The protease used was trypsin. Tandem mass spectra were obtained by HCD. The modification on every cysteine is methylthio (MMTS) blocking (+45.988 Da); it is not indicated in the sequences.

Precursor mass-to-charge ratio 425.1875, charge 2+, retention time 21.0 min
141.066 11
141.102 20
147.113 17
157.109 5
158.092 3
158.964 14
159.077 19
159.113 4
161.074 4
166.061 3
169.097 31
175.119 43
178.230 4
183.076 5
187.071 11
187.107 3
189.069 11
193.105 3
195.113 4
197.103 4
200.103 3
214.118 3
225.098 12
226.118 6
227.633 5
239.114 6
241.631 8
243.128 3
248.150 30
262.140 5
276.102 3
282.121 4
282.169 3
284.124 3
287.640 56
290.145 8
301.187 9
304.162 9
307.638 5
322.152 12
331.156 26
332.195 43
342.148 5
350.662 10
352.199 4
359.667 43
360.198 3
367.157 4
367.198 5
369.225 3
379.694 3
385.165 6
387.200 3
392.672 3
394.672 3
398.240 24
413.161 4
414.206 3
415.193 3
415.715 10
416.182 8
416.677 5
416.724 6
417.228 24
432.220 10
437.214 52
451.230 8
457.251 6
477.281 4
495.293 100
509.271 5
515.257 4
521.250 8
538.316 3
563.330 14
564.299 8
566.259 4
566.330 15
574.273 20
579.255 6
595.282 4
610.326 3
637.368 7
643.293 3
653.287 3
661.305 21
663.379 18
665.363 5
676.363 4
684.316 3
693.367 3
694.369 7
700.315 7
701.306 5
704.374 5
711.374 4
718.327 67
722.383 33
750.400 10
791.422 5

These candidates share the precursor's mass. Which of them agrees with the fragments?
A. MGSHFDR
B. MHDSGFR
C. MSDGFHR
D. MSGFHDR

A, MGSHFDR. How many b and y ions does each candidate match? 12 for A, 3 for B, 3 for C and 7 for D.

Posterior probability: 99%
Peak assignments: 157.109 [y1-H2O]; 158.092 [y1-NH3]; 161.074 [a2]; 175.119 [y1]; 189.069 [b2]; 276.102 [b3]; 282.121 [GSH internal]; 287.640 [y4^2]; 290.145 [y2]; 322.152 [y5-H2O^2]; 331.156 [y5^2]; 350.662 [y6-H2O^2]; 359.667 [y6^2]; 385.165 [a4]; 413.161 [b4]; 416.182 [p-H2O^2]; 416.677 [p-NH3^2]; 437.214 [y3]; 574.273 [y4]; 643.293 [y5-H2O]; 661.305 [y5]; 700.315 [y6-H2O]; 701.306 [y6-NH3]; 718.327 [y6]